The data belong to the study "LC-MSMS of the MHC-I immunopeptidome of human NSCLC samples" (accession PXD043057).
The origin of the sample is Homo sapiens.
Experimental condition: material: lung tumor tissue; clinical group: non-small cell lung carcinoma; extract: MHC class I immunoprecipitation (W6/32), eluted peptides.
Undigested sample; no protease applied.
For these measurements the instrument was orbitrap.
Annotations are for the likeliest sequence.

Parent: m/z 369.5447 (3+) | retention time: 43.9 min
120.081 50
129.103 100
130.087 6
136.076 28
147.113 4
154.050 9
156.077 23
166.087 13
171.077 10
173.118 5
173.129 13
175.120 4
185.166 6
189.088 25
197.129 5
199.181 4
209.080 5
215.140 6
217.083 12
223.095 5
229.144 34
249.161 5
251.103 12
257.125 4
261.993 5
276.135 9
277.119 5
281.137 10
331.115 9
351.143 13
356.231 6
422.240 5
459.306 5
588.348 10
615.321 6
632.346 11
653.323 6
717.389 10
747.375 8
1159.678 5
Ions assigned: y(1) +F (166.087), y(3) +KQ (422.240), b(2) +SE (217.083), y(2)-H2O (276.135), y(2)-NH3 (277.119), y(5)-NH3 (632.346), a(2) (189.088), KQV internal (356.231), immonium F (120.081)
Leading candidate: SEIKQVKQF 0.90
PTMs: none
Chemical formula: C50H83N13O15
Calculated mass: 1105.6132 Da
Matched intensity: 26%
Bonds covered: 3 of 8
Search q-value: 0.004
Protein match: E3 ubiquitin-protein ligase HECTD3 (HECTD3, Q5T447)
Position in protein: 437-445
Organism: Homo sapiens
Precursor neutral mass: 1105.612 Da